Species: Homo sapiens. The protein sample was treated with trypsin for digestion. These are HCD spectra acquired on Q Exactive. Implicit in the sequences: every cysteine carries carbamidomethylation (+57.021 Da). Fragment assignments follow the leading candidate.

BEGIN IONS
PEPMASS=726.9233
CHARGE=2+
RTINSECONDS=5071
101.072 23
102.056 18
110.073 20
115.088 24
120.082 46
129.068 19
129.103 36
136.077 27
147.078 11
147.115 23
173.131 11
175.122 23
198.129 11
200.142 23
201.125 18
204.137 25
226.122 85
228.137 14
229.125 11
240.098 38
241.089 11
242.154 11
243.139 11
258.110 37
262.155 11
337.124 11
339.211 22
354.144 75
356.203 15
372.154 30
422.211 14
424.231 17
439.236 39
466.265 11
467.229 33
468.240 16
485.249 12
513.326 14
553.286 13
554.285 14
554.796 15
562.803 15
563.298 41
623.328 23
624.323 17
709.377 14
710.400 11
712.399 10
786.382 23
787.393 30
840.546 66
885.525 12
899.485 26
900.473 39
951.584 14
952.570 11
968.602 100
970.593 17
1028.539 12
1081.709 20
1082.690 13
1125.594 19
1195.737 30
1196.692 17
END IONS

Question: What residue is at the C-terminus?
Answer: R, arginine.

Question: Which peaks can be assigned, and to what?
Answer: 175.122 [y1], 262.155 [y2], 840.546 [y8], 968.602 [y9], 1081.709 [y10], 1195.737 [y11], 258.110 [b2], 372.154 [b3], 485.249 [b4], 951.584 [y9-NH3], 240.098 [b2-H2O], 241.089 [b2-NH3], 354.144 [b3-H2O], 467.229 [b4-H2O], 102.056 [a1], 101.072 [Imm-Q]

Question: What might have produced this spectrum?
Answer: EQNIQLPAALLSR, confident, 99%

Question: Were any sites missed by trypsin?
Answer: Missed sites: 0.